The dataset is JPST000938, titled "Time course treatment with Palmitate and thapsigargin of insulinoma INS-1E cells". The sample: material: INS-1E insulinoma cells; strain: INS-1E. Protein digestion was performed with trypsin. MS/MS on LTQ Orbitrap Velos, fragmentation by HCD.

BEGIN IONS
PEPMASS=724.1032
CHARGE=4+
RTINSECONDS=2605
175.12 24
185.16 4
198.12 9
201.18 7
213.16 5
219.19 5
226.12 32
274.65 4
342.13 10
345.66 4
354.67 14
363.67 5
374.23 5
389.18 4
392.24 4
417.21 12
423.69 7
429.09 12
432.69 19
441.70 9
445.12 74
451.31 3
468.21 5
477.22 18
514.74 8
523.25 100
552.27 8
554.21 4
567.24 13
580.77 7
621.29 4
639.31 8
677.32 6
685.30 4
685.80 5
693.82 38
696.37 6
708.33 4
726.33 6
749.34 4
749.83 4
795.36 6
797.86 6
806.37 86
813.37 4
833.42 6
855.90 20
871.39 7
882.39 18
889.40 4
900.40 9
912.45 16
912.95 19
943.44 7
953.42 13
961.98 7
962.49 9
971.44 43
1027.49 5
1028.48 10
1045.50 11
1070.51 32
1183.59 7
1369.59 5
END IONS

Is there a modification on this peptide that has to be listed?
The answer is yes: an iTRAQ 8-plex tag on the N-terminus and carbamidomethylation on C2.

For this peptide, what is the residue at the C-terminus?
That is arginine (R).

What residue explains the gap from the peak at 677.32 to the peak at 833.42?
The residue mass of arginine (R) is 156.10, which matches the gap of 156.10.

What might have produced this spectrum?
[+304.2054]-SC[+57.0215]SSSSAVIVPQPEDPDRANTSER
Match confidence: firm

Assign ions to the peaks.
| m/z | ion |
|---|---|
| 175.12 | y1 |
| 185.16 | VI-CO internal |
| 198.12 | PQ-CO internal |
| 213.16 | VI internal |
| 226.12 | PQ internal |
| 342.13 | PED internal |
| 392.24 | b1 |
| 417.21 | y7 2+ |
| 514.74 | y9-NH3 2+ |
| 523.25 | y9 2+ |
| 552.27 | b2 |
| 554.21 | PEDPD internal |
| 567.24 | PQPED internal |
| 580.77 | y10 2+ |
| 621.29 | b3-H2O |
| 639.31 | b3 |
| 677.32 | y6 |
| 685.30 | y12-NH3 2+ |
| 685.80 | y12-NH3 2+ isotope |
| 693.82 | y12 2+ |
| 708.33 | b4-H2O |
| 726.33 | b4 |
| 795.36 | b5-H2O |
| 797.86 | y14-NH3 2+ |
| 806.37 | y14 2+ |
| 813.37 | b5 |
| 833.42 | y7 |
| 855.90 | y15 2+ |
| 882.39 | b6-H2O |
| 900.40 | b6 |
| 912.45 | y16 2+ |
| 912.95 | y16 2+ isotope |
| 943.44 | a7 |
| 953.42 | b7-H2O |
| 961.98 | y17 2+ |
| 962.49 | y17 2+ isotope |
| 971.44 | b7 |
| 1027.49 | y9-H2O |
| 1028.48 | y9-NH3 |
| 1045.50 | y9 |
| 1070.51 | b8 |
| 1183.59 | b9 |
| 1369.59 | y12-NH3 |